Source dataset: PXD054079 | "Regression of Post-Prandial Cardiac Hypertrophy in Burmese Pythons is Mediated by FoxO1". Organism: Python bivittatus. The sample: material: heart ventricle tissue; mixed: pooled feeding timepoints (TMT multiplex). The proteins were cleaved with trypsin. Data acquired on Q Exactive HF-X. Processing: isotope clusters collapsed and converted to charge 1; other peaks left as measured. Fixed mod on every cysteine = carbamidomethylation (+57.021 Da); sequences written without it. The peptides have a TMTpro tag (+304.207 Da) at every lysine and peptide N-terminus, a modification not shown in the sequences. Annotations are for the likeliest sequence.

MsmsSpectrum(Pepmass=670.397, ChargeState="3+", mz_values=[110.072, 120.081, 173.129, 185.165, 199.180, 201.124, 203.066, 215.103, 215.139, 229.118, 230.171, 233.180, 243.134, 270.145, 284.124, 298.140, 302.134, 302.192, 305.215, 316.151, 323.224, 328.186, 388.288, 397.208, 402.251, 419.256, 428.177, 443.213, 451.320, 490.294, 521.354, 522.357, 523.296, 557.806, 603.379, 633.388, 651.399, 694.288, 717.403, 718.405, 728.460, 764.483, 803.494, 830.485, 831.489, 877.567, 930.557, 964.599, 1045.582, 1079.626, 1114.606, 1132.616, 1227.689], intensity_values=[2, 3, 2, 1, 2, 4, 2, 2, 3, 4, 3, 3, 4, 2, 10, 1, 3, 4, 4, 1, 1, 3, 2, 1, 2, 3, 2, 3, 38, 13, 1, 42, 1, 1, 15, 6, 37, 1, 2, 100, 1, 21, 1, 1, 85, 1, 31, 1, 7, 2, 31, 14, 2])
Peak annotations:
y1 +K 451.32
y2 +A 522.36
y3 +E 651.40
y4 +L 764.48
y5 +L 877.57
y6 +S 964.60
y7 +D 1079.63
b1 +N 419.26
b2 +A 490.29
b3 +I 603.38
b4 +D 718.41
b5 +I 831.49
b6 +V 930.56
b7 +D 1045.58
b8 +S 1132.62
y3-H2O 633.39
b8-H2O 1114.61
b9-H2O 1227.69
a5 803.49
internal SL-CO 173.13
internal SL 201.12
internal DS 203.07
internal VD 215.10
internal LE-CO 215.14
internal ID 229.12
internal LE 243.13
internal VDS-H2O 284.12
internal DSL-H2O 298.14
internal VDS 302.13
internal DSL 316.15
internal DIV 328.19
internal DIVD 443.21
intact tag 305.22
Best hit: NAIDIVDSLLEAK (prob. 0.99)
PTMs: only the fixed ones
Calculated mass: 2008.1702 Da
Explained intensity: 93%
Bond coverage: 12 of 12
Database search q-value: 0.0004
Protein match: Carboxypeptidase (SCPEP1, A0A9F3QU40)
Protein positions: 340-352
Observed mass: 2008.169 Da
Order taken from the database: none